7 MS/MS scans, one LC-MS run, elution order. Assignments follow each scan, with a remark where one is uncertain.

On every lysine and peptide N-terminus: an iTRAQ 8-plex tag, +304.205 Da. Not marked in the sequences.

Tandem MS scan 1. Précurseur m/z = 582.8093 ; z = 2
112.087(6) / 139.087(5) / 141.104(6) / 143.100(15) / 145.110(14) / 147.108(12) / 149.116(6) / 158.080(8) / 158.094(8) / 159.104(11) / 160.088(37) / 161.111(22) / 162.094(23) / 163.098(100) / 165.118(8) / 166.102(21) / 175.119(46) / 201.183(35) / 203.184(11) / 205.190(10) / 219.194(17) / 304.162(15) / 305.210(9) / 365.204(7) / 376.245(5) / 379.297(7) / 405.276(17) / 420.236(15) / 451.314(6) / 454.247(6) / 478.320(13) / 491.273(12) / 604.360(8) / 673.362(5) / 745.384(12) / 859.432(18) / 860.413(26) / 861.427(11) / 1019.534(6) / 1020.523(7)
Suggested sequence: DALQEER
Confidence: 75%
Annotation:
m/z 112.087: immonium R-NH3
m/z 158.094: y1-NH3
m/z 175.119: y1
m/z 304.162: y2
m/z 305.210: intact tag
m/z 420.236: b1
m/z 491.273: b2
m/z 604.360: b3
m/z 745.384: y6

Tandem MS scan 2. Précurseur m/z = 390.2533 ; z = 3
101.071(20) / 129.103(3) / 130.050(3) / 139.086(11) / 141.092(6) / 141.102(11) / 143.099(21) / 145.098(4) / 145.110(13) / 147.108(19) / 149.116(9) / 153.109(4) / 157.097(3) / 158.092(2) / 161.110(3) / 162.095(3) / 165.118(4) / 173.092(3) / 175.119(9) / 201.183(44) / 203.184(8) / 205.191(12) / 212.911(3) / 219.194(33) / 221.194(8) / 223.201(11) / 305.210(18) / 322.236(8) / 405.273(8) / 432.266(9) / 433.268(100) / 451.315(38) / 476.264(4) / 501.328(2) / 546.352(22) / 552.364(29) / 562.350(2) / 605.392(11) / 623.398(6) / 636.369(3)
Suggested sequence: unassigned

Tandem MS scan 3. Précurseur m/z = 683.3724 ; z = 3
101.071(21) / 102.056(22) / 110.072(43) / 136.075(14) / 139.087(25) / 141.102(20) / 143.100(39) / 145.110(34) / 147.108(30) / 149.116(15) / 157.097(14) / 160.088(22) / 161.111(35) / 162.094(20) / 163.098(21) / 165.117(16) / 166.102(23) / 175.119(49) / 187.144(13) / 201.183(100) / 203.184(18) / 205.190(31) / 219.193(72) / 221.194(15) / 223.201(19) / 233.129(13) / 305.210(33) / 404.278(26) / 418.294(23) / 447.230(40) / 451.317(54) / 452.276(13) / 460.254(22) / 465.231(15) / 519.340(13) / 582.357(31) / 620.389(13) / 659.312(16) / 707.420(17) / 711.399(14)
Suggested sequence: no confident match

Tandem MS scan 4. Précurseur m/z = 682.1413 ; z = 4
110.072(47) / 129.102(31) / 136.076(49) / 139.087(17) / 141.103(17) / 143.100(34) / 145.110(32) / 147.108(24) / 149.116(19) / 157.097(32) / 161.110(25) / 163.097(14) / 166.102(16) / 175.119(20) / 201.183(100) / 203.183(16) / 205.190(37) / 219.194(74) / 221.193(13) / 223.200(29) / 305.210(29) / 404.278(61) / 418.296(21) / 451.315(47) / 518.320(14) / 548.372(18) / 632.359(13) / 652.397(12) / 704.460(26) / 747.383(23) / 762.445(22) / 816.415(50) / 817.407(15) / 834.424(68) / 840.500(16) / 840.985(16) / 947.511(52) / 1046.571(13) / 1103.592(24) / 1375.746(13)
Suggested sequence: none found

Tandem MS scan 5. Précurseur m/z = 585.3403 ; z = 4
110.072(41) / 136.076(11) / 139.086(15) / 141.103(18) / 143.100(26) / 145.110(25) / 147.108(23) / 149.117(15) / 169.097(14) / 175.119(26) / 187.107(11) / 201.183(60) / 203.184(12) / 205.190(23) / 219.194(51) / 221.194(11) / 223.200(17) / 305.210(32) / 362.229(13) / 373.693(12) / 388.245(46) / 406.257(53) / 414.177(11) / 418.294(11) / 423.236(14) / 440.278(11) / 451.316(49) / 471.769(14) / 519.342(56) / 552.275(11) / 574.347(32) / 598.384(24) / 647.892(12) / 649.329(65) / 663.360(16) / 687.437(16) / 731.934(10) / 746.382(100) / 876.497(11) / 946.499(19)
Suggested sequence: unassigned
A peptide near this m/z would explain some peaks: TLIDKDVSIPPETFR, 4+, precursor 585.59. Ions: y1 175.119, y3 423.236, b2 519.342, y4 552.275, y5 649.329, y6 746.382, y8 946.499

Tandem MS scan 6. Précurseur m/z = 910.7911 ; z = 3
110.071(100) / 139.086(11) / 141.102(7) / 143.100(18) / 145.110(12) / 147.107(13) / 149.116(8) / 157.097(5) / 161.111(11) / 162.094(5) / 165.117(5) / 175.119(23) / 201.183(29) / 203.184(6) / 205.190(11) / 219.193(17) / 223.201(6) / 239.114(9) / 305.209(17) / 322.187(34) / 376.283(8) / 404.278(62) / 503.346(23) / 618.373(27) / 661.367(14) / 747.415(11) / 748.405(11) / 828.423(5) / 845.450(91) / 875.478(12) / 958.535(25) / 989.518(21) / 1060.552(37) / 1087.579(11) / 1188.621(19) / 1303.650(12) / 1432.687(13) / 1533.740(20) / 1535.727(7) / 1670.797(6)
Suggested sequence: unknown

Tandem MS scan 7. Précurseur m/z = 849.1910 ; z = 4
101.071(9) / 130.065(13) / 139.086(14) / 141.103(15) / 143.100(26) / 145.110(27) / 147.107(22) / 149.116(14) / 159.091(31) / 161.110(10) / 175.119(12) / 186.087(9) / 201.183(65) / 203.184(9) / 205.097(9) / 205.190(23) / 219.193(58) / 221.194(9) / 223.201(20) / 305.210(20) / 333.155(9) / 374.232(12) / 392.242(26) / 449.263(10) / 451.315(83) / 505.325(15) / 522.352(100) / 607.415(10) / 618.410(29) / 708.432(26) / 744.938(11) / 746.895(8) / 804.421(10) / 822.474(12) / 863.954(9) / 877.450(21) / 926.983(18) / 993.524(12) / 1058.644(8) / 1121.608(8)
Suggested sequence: no confident match

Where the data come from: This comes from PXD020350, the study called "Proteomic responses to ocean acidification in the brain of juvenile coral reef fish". The sample is from Acanthochromis polyacanthus. Experimental condition: material: whole brain; time: juvenile, 5 weeks old; extract: protein, tryptic peptides, SCX fractionated; mixed channels: control and elevated CO2 (short-term, long-term, inter-generational) for sensitive and tolerant parental phenotypes. Digestion was done with trypsin. Spectra from Q Exactive HF.